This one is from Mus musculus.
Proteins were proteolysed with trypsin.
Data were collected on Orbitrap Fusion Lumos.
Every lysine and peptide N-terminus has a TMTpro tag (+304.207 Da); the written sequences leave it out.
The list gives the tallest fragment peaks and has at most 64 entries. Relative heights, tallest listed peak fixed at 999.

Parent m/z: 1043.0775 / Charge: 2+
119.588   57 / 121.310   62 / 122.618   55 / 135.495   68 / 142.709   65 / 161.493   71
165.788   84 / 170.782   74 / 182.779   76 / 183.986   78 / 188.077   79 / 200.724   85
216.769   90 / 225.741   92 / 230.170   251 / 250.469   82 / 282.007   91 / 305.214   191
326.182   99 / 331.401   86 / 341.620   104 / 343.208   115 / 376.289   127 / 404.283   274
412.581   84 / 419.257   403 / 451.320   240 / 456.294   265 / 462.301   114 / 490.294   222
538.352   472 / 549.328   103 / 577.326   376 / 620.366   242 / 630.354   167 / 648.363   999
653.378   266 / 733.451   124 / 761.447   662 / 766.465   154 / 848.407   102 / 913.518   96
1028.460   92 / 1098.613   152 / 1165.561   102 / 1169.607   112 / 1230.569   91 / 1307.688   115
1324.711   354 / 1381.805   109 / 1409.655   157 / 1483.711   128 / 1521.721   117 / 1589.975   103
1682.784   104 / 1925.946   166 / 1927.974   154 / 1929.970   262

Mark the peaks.
451.32 = y1; 538.35 = y2; 653.38 = y3; 766.47 = y4; 1098.61 = y7; 1324.71 = y9; 419.26 = b1; 490.29 = b2; 577.33 = b3; 648.36 = b4; 761.45 = b5; 1307.69 = y9-NH3; 630.35 = b4-H2O; 462.30 = a2; 549.33 = a3; 620.37 = a4; 733.45 = a5; 305.21 = whole tag

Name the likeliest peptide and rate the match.
NASAIPEGQFIDSK
Est. probability: 99%

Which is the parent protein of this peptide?
Myosin-3 (Myh3, P13541), residues 727 to 740; number of other genes with the same peptide: 4.